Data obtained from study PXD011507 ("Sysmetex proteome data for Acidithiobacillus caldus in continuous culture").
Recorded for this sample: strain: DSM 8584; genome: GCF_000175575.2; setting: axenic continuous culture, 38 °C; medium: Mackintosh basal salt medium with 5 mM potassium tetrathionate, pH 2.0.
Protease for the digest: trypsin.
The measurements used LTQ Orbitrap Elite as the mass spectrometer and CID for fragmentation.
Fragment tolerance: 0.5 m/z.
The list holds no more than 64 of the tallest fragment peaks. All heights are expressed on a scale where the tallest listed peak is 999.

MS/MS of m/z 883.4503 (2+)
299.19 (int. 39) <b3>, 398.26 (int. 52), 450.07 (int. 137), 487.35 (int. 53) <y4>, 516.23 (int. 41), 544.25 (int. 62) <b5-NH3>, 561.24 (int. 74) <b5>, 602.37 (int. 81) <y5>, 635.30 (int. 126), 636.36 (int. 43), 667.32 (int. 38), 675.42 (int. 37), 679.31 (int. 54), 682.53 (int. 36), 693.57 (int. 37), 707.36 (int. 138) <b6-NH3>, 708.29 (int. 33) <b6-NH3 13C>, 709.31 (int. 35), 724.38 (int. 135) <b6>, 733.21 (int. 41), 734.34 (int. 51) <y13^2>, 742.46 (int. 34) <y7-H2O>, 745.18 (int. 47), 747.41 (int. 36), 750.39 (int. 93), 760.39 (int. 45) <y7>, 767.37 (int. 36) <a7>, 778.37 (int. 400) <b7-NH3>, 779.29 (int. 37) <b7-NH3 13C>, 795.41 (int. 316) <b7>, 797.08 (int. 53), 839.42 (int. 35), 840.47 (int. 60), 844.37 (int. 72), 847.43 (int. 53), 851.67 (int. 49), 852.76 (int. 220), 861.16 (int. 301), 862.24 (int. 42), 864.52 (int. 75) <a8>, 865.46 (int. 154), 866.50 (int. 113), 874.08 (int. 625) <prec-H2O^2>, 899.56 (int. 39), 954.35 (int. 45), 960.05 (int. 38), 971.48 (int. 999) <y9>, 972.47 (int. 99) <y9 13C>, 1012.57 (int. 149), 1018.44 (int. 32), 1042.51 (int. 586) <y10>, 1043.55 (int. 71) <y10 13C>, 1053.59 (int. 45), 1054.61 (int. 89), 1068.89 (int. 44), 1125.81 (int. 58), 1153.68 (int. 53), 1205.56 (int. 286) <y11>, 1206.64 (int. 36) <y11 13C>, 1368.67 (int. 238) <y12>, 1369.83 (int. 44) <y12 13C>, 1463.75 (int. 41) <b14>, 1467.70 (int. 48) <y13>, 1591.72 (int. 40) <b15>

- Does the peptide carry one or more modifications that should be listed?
  No, nothing to report.

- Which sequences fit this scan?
  ANIVYYAPNSADALQR
Certainty: confident

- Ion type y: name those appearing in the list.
  y4, y5, y7, y9, y10, y11, y12 and y13.

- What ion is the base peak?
  Peak m/z 971.48 -> y9: the last 9 residues (PNSADALQR), charge 1+.

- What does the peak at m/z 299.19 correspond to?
  For m/z 299.19, the assignment is b3: the first 3 residues (ANI), charge 1+.